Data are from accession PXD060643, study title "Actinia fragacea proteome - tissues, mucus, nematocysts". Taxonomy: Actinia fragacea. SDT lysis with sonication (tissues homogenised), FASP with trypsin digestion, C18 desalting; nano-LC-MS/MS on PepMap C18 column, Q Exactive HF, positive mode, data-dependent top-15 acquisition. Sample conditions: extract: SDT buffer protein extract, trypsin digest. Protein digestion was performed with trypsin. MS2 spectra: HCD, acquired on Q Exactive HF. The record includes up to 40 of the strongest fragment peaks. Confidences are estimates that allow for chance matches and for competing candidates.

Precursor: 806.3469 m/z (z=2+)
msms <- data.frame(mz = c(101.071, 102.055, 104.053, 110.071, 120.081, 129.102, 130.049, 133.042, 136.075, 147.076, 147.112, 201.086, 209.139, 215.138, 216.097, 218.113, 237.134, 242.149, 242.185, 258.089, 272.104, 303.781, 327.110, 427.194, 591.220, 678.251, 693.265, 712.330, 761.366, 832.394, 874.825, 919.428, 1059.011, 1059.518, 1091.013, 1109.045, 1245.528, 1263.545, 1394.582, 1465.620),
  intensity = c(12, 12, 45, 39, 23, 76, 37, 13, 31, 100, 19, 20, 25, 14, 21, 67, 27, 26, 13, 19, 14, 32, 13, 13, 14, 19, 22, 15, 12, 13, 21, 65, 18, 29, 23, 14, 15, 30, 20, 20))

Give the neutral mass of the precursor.
The value is 1610.679 Da, the product of (m/z − 1.00728) and 2.

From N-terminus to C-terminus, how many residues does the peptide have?
14 residues in total.

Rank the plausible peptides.
KLPFC(cam)DASPC(cam)SMAQ
ID confidence: almost certain, 99%

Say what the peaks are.
- imm(Q), 101.071
- imm(M), 104.053
- imm(F), 120.081
- y1-17, 130.049
- imm(C(cam)), 133.042
- y1, 147.076
- y2-17, 201.086
- y2, 218.113
- b2, 242.185
- int(PC(cam)), 258.089
- int(PFC(cam)DA), 591.220
- int(PFC(cam)DAS), 678.251
- y6, 693.265
- b6, 761.366
- b7, 832.394
- b8, 919.428
- b11-18, 1245.528
- b11, 1263.545
- b12, 1394.582
- b13, 1465.620

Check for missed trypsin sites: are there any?
Cleavage was missed after K1, for a total of 1.

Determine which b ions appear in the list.
b2, b6, b7, b8, b11, b12 and b13.